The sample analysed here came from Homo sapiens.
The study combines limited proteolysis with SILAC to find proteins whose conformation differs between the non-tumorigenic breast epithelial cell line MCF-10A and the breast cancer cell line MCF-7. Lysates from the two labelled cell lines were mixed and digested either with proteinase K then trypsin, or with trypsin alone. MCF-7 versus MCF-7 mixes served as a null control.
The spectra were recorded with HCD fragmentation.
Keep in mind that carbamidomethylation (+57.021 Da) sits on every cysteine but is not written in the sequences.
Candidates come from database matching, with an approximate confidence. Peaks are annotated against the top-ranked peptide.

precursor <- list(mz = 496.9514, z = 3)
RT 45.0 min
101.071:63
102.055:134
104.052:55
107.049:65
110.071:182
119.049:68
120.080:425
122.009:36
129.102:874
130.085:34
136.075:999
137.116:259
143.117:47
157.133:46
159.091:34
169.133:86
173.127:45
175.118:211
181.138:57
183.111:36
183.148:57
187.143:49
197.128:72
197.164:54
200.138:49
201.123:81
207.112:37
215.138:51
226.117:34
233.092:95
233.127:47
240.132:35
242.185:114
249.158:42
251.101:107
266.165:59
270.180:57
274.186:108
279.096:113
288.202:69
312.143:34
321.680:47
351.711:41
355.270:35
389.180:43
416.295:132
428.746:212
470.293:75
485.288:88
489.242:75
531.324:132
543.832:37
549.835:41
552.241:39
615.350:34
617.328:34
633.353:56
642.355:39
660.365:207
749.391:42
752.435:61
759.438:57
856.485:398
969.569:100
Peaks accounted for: y1 175.118; y2 288.202; y3 416.295; y4 531.324; y4++ 266.165; y5 660.365; y6 759.438; y7 856.485; y7++ 428.746; y8 969.569; y8++ 485.288; b2 279.096; b5 633.353; y3-NH3++ 200.138; y5-H2O 642.355; y5-H2O++ 321.680; b5-H2O 615.350; a2 251.101; int. PV-CO 169.133; int. PV 197.128; int. LK 242.185; int. LKL 355.270; int. DLKL 470.293; E immonium 102.055; Y immonium 136.075
Suggested sequence: YDLKLPVEDKIR, 99%
Mods: none; Elemental formula: C68H113N17O20; Explained intensity: 51%; Bond coverage: 9 of 11; Observed mass: 1487.832 Da; Residues whose order the peaks leave open: Y1-D2, L3-K4